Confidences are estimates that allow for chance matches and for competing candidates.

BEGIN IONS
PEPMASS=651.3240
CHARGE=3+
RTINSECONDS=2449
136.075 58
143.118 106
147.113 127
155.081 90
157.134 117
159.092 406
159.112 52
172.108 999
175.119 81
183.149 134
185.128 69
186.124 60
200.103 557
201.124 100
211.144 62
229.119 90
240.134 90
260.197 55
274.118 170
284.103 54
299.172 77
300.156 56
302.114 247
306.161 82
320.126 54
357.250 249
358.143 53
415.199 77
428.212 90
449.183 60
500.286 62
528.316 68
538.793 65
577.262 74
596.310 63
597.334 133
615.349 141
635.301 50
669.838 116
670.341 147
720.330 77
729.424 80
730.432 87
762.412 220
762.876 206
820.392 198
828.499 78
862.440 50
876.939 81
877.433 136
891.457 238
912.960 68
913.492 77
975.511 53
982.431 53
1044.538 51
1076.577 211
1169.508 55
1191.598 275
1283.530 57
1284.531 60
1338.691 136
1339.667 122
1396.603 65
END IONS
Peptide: [+57.0215]-AAIDWFDGKEFSGNPIK
Conf.: 70%
Not ruled out: another sequence or form [30%]
Peak annotations:
mz,ion
172.108,a2
200.103,b2
159.092,imm W
1191.598,y11
357.250,y3
302.114,int(DW)
891.457,y8
762.412,y7
1076.577,y10
762.876,y13(2+)
820.392,y14(2+)
274.118,int(DW-CO)
670.341,y12(2+) isotope
615.349,y6
1338.691,y12
183.149,int(PI-CO)
597.334,y6-H2O
147.113,y1
157.134,int(AI-CO)
669.838,y12(2+)
201.124,int(ID-CO)
428.212,b4
229.119,int(ID)
876.939,y15(2+)
415.199,int(IDW)
299.172,y6-H2O(2+)
185.128,int(AI)
528.316,y5
538.793,y10(2+)
596.310,y11(2+)
211.144,int(PI)
186.124,int(GK)
449.183,int(DWF)
300.156,int(AID)
260.197,y2
320.126,int(FDG)

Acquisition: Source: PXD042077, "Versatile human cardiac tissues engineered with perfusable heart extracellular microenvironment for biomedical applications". Sample from Sus scrofa domesticus. Recorded for this sample: material: decellularized heart extracellular matrix hydrogel. Enzyme: trypsin. The spectra come from Q Exactive HF, and fragmentation was by HCD.